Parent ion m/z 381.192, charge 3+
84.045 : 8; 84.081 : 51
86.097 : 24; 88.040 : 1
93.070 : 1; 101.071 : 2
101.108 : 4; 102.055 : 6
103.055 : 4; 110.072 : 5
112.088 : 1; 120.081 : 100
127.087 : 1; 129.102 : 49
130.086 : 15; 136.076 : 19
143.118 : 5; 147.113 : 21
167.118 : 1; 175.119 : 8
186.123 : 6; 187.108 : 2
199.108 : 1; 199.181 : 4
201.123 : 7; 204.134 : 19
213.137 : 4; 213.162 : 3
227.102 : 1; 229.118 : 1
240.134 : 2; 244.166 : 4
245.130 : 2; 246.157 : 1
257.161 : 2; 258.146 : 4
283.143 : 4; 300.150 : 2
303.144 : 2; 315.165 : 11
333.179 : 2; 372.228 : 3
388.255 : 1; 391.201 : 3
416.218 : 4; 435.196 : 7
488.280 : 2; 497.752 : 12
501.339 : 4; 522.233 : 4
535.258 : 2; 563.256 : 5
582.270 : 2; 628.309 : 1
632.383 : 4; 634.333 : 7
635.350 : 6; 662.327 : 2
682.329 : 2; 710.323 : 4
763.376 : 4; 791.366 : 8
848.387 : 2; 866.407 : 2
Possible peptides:
* FYRDQVEGK (99%)
Modifications: none | Formula: C51H76N14O16 | Calculated monoisotopic mass: 1140.5564 Da | Backbone bonds with an ion: 7 of 8 | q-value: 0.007 | Precursor neutral mass: 1140.554 Da
Ion assignments: 84.045: imm(E-H2O), 84.081: imm(K-NH3), 88.040: imm(D), 101.071: imm(Q), 101.108: imm(K), 102.055: imm(E), 112.088: imm(R-NH3), 120.081: imm(F), 129.102: y1-H2O, 130.086: y1-NH3, 136.076: imm(Y), 147.113: y1, 186.123: y2-H2O, 187.108: y2-NH3, 201.123: int VE-CO, 204.134: y2, 229.118: int VE, 283.143: a2, 315.165: y3-H2O, 333.179: y3, 416.218: y7^2+, 435.196: int YRD, 497.752: y8^2+, 563.256: int YRDQ, 582.270: b4, 682.329: a5, 710.323: b5

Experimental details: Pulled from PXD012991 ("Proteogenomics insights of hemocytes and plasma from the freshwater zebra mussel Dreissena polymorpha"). In terms of species, the sample is from Dreissena polymorpha. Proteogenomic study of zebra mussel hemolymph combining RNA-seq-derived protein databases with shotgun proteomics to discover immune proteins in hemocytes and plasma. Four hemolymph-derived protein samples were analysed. Enzyme used for proteolysis: trypsin. Measurements were performed with Q Exactive as the instrument.